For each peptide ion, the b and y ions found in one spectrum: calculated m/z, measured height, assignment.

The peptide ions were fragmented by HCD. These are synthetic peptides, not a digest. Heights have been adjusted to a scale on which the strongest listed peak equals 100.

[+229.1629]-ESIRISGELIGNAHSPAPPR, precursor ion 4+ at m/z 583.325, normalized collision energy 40
(175.119 m/z, 31) y1 / (269.161 m/z, 3) y5++ / (272.172 m/z, 5) y2 / (358.219 m/z, 5) b4++
(359.213 m/z, 5) b1 / (369.224 m/z, 24) y3 / (381.206 m/z, 1) y7++ / (440.262 m/z, 10) y4
(446.245 m/z, 4) b2 / (458.277 m/z, 5) b6++ / (502.257 m/z, 1) y10++ / (537.314 m/z, 92) y5
(551.309 m/z, 40) b8++ / (559.329 m/z, 5) b3 / (569.651 m/z, 2) b14+++ / (591.324 m/z, 4) y17+++
(598.662 m/z, 6) b15+++ / (607.851 m/z, 35) b9++ / (624.346 m/z, 46) y6 / (631.013 m/z, 2) b16+++
(664.393 m/z, 20) b10++ / (692.904 m/z, 50) b11++ / (715.430 m/z, 2) b4 / (719.394 m/z, 3) b19+++
(749.925 m/z, 100) b12++ / (761.405 m/z, 7) y7 / (785.444 m/z, 28) b13++ / (832.442 m/z, 4) y8
(1003.507 m/z, 4) y10 / (1101.610 m/z, 7) b8 / (1214.694 m/z, 4) b9

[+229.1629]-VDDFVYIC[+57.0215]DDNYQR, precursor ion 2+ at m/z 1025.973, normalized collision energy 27
(175.119 m/z, 23) y1 / (303.178 m/z, 4) y2 / (329.239 m/z, 29) b1 / (444.266 m/z, 53) b2
(466.241 m/z, 4) y3 / (559.292 m/z, 100) b3 / (580.284 m/z, 76) y4 / (695.311 m/z, 49) y5
(706.361 m/z, 23) b4 / (805.429 m/z, 36) b5 / (810.338 m/z, 6) y6 / (968.493 m/z, 24) b6
(970.368 m/z, 15) y7 / (1081.577 m/z, 18) b7 / (1083.452 m/z, 10) y8 / (1241.607 m/z, 3) b8
(1246.516 m/z, 16) y9 / (1345.584 m/z, 5) y10 / (1356.634 m/z, 14) b9 / (1471.661 m/z, 13) b10
(1492.653 m/z, 18) y11 / (1585.704 m/z, 2) b11 / (1607.679 m/z, 7) y12 / (1722.706 m/z, 4) y13

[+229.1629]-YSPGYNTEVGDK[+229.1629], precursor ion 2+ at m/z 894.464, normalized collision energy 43
(376.276 m/z, 100) y1 / (393.234 m/z, 94) b1 / (480.266 m/z, 59) b2 / (491.303 m/z, 11) y2
(548.324 m/z, 39) y3 / (634.340 m/z, 12) b4 / (647.393 m/z, 21) y4 / (776.435 m/z, 6) y5
(797.403 m/z, 6) b5 / (877.483 m/z, 6) y6 / (911.446 m/z, 8) b6 / (991.526 m/z, 5) y7
(1012.494 m/z, 3) b7 / (1141.536 m/z, 4) b8 / (1154.589 m/z, 1) y8 / (1211.611 m/z, 1) y9
(1308.663 m/z, 3) y10

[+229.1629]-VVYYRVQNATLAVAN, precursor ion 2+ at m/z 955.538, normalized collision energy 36
(133.061 m/z, 11) y1 / (204.098 m/z, 11) y2 / (303.166 m/z, 1) y3 / (329.239 m/z, 23) b1
(428.307 m/z, 11) b2 / (569.335 m/z, 2) b7++ / (591.370 m/z, 6) b3 / (626.356 m/z, 5) b8++
(661.875 m/z, 10) b9++ / (712.398 m/z, 50) b10++ / (754.434 m/z, 3) b4 / (768.940 m/z, 64) b11++
(804.459 m/z, 100) b12++ / (853.993 m/z, 23) b13++ / (889.512 m/z, 10) b14++ / (910.535 m/z, 2) b5
(1137.662 m/z, 1) b7 / (1251.705 m/z, 2) b8 / (1319.707 m/z, 1) y12 / (1322.742 m/z, 1) b9
(1423.790 m/z, 2) b10 / (1581.838 m/z, 1) y14 / (1607.911 m/z, 2) b12

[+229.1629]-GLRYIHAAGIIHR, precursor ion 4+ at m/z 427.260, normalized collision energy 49
(156.593 m/z, 5) y2++ / (175.119 m/z, 63) y1 / (213.135 m/z, 2) y3++ / (278.692 m/z, 100) b3++
(287.192 m/z, 13) b1 / (298.187 m/z, 1) y5++ / (312.178 m/z, 27) y2 / (323.866 m/z, 2) b6+++
(360.224 m/z, 32) b4++ / (400.276 m/z, 12) b2 / (416.766 m/z, 20) b5++ / (425.262 m/z, 23) y3
(485.295 m/z, 28) b6++ / (520.814 m/z, 7) b7++ / (538.346 m/z, 4) y4 / (556.377 m/z, 3) b3
(584.843 m/z, 1) b9++ / (595.367 m/z, 8) y5 / (666.405 m/z, 3) y6 / (719.440 m/z, 3) b4
(832.524 m/z, 3) b5

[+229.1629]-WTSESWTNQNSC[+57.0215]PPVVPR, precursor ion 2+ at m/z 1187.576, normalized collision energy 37
(175.119 m/z, 20) y1 / (272.172 m/z, 50) y2 / (371.240 m/z, 20) y3 / (416.250 m/z, 56) b1
(470.309 m/z, 8) y4 / (517.297 m/z, 30) b2 / (567.361 m/z, 16) y5 / (604.329 m/z, 21) b3
(664.414 m/z, 100) y6 / (733.372 m/z, 51) b4 / (820.404 m/z, 44) b5 / (824.445 m/z, 8) y7
(911.477 m/z, 16) y8 / (1006.483 m/z, 20) b6 / (1025.520 m/z, 16) y9 / (1107.531 m/z, 13) b7
(1221.574 m/z, 13) b8 / (1267.621 m/z, 19) y11 / (1368.669 m/z, 19) y12

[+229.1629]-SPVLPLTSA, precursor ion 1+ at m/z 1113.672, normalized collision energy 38
(177.087 m/z, 2) y2 / (278.135 m/z, 5) y3 / (317.202 m/z, 58) b1 / (414.255 m/z, 7) b2
(488.271 m/z, 11) y5 / (513.323 m/z, 100) b3 / (601.356 m/z, 2) y6 / (626.407 m/z, 56) b4
(723.460 m/z, 3) b5 / (836.544 m/z, 4) b6 / (937.592 m/z, 1) b7

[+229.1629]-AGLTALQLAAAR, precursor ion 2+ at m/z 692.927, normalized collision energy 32
(175.119 m/z, 100) y1 / (246.156 m/z, 9) y2 / (301.207 m/z, 79) b1 / (317.193 m/z, 11) y3
(358.229 m/z, 38) b2 / (388.230 m/z, 11) y4 / (471.313 m/z, 55) b3 / (501.314 m/z, 12) y5
(572.361 m/z, 33) b4 / (629.373 m/z, 16) y6 / (643.398 m/z, 62) b5 / (742.457 m/z, 21) y7
(756.482 m/z, 38) b6 / (813.494 m/z, 27) y8 / (884.540 m/z, 53) b7 / (914.542 m/z, 48) y9
(997.624 m/z, 16) b8 / (1027.626 m/z, 10) y10 / (1068.661 m/z, 19) b9 / (1084.647 m/z, 49) y11
(1139.699 m/z, 14) b10 / (1210.736 m/z, 17) b11

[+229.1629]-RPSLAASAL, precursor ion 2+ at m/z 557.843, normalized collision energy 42
(132.102 m/z, 57) y1 / (203.139 m/z, 40) y2 / (290.171 m/z, 4) y3 / (342.224 m/z, 17) b4++
(377.742 m/z, 70) b5++ / (386.271 m/z, 31) b1 / (413.261 m/z, 77) b6++ / (456.777 m/z, 100) b7++
(492.295 m/z, 24) b8++ / (570.356 m/z, 4) b3 / (683.440 m/z, 13) b4 / (729.414 m/z, 2) y8
(754.477 m/z, 29) b5 / (825.514 m/z, 20) b6 / (912.546 m/z, 22) b7 / (983.584 m/z, 4) b8

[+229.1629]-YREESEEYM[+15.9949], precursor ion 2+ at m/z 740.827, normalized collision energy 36
(166.053 m/z, 36) y1 / (329.117 m/z, 14) y2 / (393.234 m/z, 3) b1 / (404.214 m/z, 14) b4++
(447.730 m/z, 5) b5++ / (512.251 m/z, 29) b6++ / (549.335 m/z, 3) b2 / (576.772 m/z, 100) b7++
(658.304 m/z, 38) b8++ / (678.377 m/z, 2) b3 / (807.420 m/z, 3) b4 / (894.452 m/z, 3) b5
(1023.494 m/z, 9) b6 / (1152.537 m/z, 20) b7 / (1315.600 m/z, 2) b8

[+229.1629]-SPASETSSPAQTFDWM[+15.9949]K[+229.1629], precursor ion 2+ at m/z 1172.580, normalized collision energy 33
(317.202 m/z, 100) b1 / (376.276 m/z, 50) y1 / (485.292 m/z, 25) b3 / (523.311 m/z, 17) y2
(572.324 m/z, 17) b4 / (701.367 m/z, 42) b5 / (709.390 m/z, 54) y3 / (802.414 m/z, 25) b6
(824.417 m/z, 8) y4 / (889.446 m/z, 29) b7 / (971.486 m/z, 8) y5 / (976.478 m/z, 50) b8
(1014.483 m/z, 12) y16++ / (1072.533 m/z, 8) y6 / (1144.568 m/z, 8) b10 / (1200.592 m/z, 4) y7
(1272.627 m/z, 12) b11 / (1368.682 m/z, 17) y9 / (1373.675 m/z, 4) b12 / (1455.714 m/z, 4) y10
(1635.770 m/z, 17) b14

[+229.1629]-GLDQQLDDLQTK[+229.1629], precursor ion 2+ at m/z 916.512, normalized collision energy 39
(287.192 m/z, 44) b1 / (376.276 m/z, 43) y1 / (400.276 m/z, 24) b2 / (477.323 m/z, 35) y2
(515.303 m/z, 100) b3 / (605.382 m/z, 13) y3 / (643.361 m/z, 17) b4 / (718.466 m/z, 18) y4
(771.420 m/z, 15) b5 / (773.420 m/z, 4) y11++ / (833.493 m/z, 8) y5 / (884.504 m/z, 4) b6
(948.520 m/z, 4) y6 / (999.531 m/z, 7) b7 / (1061.604 m/z, 3) y7 / (1114.558 m/z, 12) b8
(1227.642 m/z, 2) b9 / (1355.700 m/z, 1) b10